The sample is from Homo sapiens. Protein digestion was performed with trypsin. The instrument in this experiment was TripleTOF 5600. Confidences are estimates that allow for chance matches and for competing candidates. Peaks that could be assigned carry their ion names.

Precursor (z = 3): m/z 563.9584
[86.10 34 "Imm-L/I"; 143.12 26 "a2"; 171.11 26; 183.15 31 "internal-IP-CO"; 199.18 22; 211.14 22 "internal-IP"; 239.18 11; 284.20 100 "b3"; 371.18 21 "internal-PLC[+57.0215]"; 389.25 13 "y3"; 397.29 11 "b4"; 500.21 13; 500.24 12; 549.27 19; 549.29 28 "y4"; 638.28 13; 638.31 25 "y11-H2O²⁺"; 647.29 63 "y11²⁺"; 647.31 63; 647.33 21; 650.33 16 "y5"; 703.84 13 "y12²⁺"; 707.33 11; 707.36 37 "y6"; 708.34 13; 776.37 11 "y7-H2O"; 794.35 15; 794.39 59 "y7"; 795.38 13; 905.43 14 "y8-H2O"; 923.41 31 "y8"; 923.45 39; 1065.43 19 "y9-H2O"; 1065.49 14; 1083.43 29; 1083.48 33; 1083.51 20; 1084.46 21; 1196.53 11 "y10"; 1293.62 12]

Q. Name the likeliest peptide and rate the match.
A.
  GILIPLC[+57.0215]ESGTC[+57.0215]TLR, 99%

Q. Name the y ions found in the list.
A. y3, y4, y5, y6, y7, y8, y10, y11 and y12.

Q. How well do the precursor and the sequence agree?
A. Theory gives m/z 563.9603; the error is then -3.3 ppm.